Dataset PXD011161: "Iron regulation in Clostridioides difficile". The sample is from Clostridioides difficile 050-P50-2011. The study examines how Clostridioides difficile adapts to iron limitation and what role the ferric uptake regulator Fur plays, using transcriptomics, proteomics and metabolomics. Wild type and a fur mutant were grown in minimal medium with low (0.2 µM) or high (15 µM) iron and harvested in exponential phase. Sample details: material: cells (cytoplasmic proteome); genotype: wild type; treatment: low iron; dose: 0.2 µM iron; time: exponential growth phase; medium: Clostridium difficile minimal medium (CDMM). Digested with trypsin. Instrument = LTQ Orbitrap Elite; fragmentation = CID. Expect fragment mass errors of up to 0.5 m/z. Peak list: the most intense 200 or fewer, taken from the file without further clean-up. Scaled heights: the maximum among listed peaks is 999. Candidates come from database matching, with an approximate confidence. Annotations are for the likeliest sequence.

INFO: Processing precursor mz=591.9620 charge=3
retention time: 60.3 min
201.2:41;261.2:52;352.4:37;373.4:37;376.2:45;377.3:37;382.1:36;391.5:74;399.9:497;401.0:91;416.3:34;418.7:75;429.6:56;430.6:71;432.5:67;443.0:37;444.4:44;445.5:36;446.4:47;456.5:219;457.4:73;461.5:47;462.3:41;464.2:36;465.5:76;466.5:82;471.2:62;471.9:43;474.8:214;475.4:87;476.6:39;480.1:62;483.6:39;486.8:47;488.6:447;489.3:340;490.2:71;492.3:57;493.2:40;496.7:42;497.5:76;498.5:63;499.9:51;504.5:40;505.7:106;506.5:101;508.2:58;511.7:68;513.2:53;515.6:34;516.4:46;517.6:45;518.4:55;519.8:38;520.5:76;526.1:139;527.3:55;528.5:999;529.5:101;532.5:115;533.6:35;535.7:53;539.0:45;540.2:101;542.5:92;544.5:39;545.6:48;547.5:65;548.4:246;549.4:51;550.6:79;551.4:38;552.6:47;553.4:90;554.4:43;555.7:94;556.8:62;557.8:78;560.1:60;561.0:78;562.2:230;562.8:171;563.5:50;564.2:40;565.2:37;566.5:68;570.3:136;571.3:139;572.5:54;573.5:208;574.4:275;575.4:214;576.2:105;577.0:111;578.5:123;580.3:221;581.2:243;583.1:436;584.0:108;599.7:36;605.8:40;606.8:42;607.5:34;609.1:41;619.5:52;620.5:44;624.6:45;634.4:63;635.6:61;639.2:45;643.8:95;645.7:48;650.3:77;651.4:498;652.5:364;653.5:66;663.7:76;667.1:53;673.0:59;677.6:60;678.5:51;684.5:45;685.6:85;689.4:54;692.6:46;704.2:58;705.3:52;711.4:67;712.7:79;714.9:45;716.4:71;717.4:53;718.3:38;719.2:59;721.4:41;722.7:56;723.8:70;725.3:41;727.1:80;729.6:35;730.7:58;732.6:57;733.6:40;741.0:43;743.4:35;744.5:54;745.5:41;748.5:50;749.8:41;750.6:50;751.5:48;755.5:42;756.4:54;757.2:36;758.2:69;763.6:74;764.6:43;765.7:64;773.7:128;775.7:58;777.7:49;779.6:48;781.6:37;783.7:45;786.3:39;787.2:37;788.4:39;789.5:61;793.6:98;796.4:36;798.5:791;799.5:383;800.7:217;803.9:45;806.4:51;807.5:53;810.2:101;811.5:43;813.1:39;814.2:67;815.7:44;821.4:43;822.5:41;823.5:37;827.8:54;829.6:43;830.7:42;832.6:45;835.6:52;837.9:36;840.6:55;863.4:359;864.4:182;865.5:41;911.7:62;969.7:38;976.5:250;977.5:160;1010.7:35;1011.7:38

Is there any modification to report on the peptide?
No, none.

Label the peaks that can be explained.
651.4 -> y5 | 798.5 -> y6 +F | 399.9 -> y6 2+ | 456.5 -> y7 2+ +I | 773.7 -> y12 2+ | 716.4 -> b6 | 863.4 -> b7 +F | 976.5 -> b8 +I | 562.2 -> b9 2+ +F | 643.8 -> b10 2+ +Y | 578.5 -> y9-H2O 2+ | 488.6 -> b8 2+ or y4 | 799.5 -> y6 isotope | 864.4 -> b7 isotope | 977.5 -> b8 isotope

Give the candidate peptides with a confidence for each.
{"VEKDEDFIFYNNLK": "near certain, 99%"}

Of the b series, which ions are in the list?
b6, b7, b8, b9 and b10.